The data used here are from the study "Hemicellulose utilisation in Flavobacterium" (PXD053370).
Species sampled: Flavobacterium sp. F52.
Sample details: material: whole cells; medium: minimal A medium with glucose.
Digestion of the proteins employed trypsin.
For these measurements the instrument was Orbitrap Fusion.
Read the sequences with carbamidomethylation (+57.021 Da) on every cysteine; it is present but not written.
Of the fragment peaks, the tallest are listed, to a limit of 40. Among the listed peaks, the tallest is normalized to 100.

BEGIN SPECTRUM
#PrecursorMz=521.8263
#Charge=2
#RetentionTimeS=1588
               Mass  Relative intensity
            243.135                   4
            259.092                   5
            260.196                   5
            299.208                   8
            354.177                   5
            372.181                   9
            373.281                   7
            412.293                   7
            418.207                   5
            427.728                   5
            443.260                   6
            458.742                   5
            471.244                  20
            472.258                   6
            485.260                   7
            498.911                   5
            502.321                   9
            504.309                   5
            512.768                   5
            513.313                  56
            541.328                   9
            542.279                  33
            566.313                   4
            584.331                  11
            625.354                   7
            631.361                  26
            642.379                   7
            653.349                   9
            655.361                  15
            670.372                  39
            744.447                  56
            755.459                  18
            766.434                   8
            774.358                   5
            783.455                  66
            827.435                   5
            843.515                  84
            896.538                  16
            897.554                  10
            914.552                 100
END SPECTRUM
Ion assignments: internal-LE at 243.135; internal-EE at 259.092; y2+ at 260.196; b3+ at 299.208; y3+ at 373.281; b4+ at 412.293; internal-VLEE at 471.244; internal-LEEI at 485.260; y4+ at 502.321; parent-NH3++ at 513.313; b5+ at 541.328; y5+ at 631.361; a6+ at 642.379; b6-NH3+ at 653.349; b6+ at 670.372; y6+ at 744.447; a7+ at 755.459; b7-NH3+ at 766.434; b7+ at 783.455; y7+ at 843.515; b8+ at 896.538; y8+ at 914.552
Rank 1: KAVLEEIIK
How sure: 0.99
Modifications: none | Monoisotopic mass: 1041.6434 Da | Mass error: -5.1 ppm | Matched intensity: 80% | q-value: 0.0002 | Neutral mass: 1041.638 Da